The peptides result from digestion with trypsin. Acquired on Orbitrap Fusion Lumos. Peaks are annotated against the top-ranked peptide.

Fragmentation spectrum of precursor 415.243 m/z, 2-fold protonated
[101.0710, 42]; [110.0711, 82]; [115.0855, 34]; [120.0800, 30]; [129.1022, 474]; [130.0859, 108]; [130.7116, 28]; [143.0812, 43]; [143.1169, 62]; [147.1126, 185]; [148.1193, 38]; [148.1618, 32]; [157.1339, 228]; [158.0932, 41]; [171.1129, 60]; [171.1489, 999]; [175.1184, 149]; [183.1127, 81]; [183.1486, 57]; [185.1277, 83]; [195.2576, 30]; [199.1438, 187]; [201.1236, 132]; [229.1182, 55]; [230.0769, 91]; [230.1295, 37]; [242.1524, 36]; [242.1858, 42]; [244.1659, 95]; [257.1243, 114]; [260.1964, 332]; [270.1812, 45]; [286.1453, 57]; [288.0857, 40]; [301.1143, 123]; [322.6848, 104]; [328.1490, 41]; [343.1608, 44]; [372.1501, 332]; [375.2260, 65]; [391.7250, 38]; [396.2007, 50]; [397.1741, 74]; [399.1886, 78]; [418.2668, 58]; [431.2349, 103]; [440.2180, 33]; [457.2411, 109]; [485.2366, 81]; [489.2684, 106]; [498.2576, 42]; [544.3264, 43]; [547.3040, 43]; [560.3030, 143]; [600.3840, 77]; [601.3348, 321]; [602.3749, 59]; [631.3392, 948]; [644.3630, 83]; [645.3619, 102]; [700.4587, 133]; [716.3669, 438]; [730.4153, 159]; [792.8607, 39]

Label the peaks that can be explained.
147.1126 [y1 +K], 260.1964 [y2 +L], 375.2260 [y3 +D], 489.2684 [y4 +N], 560.3030 [y5 +A], 631.3392 [y6 +A], 730.4153 [y7 +V], 199.1438 [b2 +VV], 270.1812 [b3 +A], 129.1022 [y1-H2O], 130.0859 [y1-NH3], 171.1489 [a2], 242.1858 [a3], 115.0855 [internal AA-CO], 143.0812 [internal AA], 143.1169 [internal VA-CO], 171.1129 [internal VA], 201.1236 [internal DL-CO], 229.1182 [internal DL], 230.0769 [internal ND], 257.1243 [internal AAN], 301.1143 [internal AND], 343.1608 [internal NDL], 372.1501 [internal AAND]

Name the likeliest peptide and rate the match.
VVAANDLK, probability 99%

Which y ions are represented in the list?
y1, y2, y3, y4, y5, y6 and y7.

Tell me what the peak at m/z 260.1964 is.
Ion: y2. m/z: 260.1964. Corresponds to the last 2 residues (LK), charge 1+.

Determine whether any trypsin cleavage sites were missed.
There are none.

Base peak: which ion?
At m/z 171.1489 the ion is a2, which denotes the first 2 residues (VV), charge 1+, minus CO.